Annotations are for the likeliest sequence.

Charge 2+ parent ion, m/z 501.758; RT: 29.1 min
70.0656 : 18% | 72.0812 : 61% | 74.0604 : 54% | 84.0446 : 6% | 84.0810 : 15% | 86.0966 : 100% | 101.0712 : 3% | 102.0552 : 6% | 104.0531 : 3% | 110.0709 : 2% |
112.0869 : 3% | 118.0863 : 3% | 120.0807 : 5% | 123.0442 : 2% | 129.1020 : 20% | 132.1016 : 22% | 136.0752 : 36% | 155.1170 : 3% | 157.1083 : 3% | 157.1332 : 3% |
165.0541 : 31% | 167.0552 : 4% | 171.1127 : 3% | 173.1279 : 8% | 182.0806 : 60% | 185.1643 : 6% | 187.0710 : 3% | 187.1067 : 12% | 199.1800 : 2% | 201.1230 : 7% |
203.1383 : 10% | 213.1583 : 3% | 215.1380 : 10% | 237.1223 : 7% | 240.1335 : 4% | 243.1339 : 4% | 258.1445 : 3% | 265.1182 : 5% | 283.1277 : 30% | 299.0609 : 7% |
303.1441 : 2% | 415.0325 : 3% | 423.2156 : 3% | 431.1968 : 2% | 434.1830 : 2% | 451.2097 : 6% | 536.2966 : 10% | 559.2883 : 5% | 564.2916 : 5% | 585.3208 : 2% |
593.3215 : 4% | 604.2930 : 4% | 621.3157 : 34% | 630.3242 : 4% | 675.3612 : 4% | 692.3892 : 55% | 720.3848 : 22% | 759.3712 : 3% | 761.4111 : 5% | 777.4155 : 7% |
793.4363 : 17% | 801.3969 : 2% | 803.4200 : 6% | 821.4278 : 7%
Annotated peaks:
86.10  imm. L/I
72.08  imm. V
182.08  y1
692.39  a6
74.06  imm. T
136.08  imm. Y
621.32  b5
283.13  y2
720.38  b6
793.44  a7
536.30  a4
173.13  internal VT-CO
201.12  internal VT
821.43  b7
803.42  b7-H2O
451.21  b3
265.12  y2-H2O
564.29  b4
604.29  b5-NH3
593.32  a5
240.13  internal GVT-H2O
258.14  internal GVT
112.09  imm. R-NH3
171.11  internal IG
423.22  a3
104.05  imm. M
303.14  b2-NH3
434.18  b3-NH3
Match: RYMIGVTY, 99%
Modifications: none
Calculated mass: 1001.5004 Da
Bonds covered: 5 of 7
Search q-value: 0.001
Residues the ladder does not order: R1-M3

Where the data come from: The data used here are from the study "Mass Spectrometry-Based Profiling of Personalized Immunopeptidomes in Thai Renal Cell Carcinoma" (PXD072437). Species: Homo sapiens. Experimental condition: material: kidney tumour tissue; clinical group: renal cell carcinoma; extract: HLA class I immunopeptides (W6/32 immunoprecipitation); fraction: 3. Sample preparation did not include digestion with a protease. What were the spectra measured on? Q Exactive HF.